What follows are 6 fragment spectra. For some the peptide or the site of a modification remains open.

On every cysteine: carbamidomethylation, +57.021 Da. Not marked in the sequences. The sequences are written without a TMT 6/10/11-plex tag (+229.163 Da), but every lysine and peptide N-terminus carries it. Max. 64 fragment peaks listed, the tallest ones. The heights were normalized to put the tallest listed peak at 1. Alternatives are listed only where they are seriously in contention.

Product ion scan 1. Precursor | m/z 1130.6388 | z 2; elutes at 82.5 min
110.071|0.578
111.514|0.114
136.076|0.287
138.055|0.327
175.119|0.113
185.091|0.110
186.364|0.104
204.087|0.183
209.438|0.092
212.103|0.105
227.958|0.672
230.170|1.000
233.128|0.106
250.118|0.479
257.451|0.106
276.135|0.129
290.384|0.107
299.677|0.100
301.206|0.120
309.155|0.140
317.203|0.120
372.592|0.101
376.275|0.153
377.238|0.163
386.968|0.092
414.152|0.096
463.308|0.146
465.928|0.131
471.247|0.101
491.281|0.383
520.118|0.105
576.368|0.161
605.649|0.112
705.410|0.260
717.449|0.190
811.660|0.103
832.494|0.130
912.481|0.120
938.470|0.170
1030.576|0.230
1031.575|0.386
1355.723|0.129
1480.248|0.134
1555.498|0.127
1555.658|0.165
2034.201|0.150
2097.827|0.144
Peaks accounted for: 376.275: y1; 463.308: y2; 705.410: y4; 1030.576: y7; 377.238: b1; 491.281: b2; 717.449: b4; 576.368: a3; 230.170: whole tag
What it could be: {"FNILNAGSALPLDNQSK": "strong, 90%"}

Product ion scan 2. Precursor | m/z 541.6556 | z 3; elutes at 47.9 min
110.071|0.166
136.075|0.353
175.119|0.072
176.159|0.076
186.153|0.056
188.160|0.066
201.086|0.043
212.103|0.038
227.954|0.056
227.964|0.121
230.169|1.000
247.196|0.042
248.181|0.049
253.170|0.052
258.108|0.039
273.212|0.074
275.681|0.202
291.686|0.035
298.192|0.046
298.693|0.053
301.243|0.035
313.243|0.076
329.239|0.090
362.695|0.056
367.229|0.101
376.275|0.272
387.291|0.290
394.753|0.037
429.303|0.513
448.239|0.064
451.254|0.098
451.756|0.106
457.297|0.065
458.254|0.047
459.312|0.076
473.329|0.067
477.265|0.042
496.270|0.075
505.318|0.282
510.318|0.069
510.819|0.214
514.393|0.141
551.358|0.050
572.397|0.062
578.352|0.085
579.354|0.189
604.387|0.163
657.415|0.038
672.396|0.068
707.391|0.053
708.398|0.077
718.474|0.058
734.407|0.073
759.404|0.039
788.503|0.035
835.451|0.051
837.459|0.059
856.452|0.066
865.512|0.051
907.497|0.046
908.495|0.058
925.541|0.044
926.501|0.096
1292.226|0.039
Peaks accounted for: 175.119: y1; 448.239: y3; 362.695: y5++; 837.459: y6; 908.495: y7; 273.212: a1; 136.075: immonium Y; 230.169: whole tag
What it could be: {"AITLSALIYCLR": "very weak, 30%", "none of these": "moderate, 70%"}

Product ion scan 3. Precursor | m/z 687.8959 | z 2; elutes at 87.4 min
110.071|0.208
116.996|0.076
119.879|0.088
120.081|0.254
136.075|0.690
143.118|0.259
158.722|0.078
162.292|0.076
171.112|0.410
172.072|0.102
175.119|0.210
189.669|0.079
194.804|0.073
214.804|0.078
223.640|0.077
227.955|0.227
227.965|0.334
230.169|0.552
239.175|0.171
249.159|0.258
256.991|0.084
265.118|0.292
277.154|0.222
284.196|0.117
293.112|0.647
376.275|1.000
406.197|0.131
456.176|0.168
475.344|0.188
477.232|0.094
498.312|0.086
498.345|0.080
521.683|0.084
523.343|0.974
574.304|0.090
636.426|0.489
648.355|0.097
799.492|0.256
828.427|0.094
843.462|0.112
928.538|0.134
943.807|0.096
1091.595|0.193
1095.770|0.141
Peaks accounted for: none made
What it could be: no peptide assigned

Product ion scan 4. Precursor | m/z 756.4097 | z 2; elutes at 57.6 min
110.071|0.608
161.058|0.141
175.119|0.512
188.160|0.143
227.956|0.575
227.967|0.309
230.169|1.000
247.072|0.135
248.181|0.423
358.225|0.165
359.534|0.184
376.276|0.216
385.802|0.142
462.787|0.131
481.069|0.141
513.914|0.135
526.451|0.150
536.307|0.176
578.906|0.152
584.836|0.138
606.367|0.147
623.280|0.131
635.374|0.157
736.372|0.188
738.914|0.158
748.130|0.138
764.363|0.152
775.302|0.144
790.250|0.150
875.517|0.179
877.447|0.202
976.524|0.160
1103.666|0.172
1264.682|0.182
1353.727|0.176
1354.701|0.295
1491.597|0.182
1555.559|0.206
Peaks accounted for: 376.276: y1; 536.307: y2; 635.374: y3; 764.363: b4; 877.447: b5; 976.524: b6; 623.280: a3; 736.372: a4; 230.169: whole tag
What it could be: {"TCCILVCK": "moderate, 70%", "none of these": "very weak, 30%"}

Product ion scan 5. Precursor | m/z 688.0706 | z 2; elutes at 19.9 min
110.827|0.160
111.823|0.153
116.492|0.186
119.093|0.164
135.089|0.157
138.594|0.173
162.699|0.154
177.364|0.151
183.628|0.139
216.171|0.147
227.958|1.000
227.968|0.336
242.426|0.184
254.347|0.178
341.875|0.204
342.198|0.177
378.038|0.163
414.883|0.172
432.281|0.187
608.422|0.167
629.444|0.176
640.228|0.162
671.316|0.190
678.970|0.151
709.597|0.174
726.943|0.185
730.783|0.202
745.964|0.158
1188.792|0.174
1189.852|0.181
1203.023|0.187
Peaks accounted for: none made
What it could be: no confident match

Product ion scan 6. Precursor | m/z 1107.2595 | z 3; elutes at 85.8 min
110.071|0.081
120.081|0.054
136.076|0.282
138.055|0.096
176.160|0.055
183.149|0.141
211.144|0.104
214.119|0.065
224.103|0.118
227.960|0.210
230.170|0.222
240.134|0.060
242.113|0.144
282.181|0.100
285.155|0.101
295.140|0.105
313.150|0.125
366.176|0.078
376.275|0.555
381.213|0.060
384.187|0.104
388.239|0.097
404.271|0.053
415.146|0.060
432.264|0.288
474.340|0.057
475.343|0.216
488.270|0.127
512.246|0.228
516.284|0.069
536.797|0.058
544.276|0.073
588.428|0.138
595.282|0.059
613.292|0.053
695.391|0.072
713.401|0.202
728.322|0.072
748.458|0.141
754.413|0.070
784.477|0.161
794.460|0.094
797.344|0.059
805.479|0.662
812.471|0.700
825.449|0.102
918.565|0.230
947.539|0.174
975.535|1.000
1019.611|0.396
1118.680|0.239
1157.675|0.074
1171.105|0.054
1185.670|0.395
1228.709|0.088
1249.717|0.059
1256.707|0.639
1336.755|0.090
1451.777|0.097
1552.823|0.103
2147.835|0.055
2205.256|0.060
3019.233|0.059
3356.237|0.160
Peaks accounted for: 376.275: y1; 475.343: y2; 588.428: y3; 748.458: y4; 805.479: y5; 918.565: y6; 1019.611: y7; 1118.680: y8; 1249.717: y9; 1336.755: y10; 432.264: b2; 713.401: b5; 812.471: b6; 975.535: b7; 1185.670: b9; 1256.707: b10; 695.391: b5-H2O; 794.460: b6-H2O; 404.271: a2; 784.477: a6; 947.539: a7; 1157.675: a9; 1228.709: a10; 183.149: internal PL-CO; 211.144: internal PL; 224.103: internal PGS-H2O; 242.113: internal PGS; 282.181: internal PLA; 313.150: internal APGS; 381.213: internal PPSV; 384.187: internal PGSAA; 512.246: internal PGSAAQ; 544.276: internal PPSVY; 136.076: immonium Y; 230.170: whole tag
What it could be: {"TTPPSVYPLAPGSAAQTNSMVTLGCLVK at M+1": "strong, 90%"}

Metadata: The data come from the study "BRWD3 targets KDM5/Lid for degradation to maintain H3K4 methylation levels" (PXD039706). Sampled organism(s): Drosophila melanogaster. The study asks how the Cul4-DDB1 substrate receptor BRWD3 controls H3K4 methylation in Drosophila. Anti-HA immunoprecipitates from embryos expressing BRWD3-HA and from Oregon-R control embryos (three biological replicates each) were TMT-labelled, pooled and analysed together to find BRWD3 interactors. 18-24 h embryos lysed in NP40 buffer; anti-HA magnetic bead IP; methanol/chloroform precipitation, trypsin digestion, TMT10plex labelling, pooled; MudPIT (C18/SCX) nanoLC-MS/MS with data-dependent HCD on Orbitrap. Conditions of this sample: material: embryos; time: 18-24 h after egg laying; extract: anti-HA immunoprecipitation; mixed conditions: BRWD3-HA IP and Oregon-R control IP, 3 replicates each. Cleaved with trypsin. For these measurements the instrument was Orbitrap Fusion and fragmentation was done by HCD.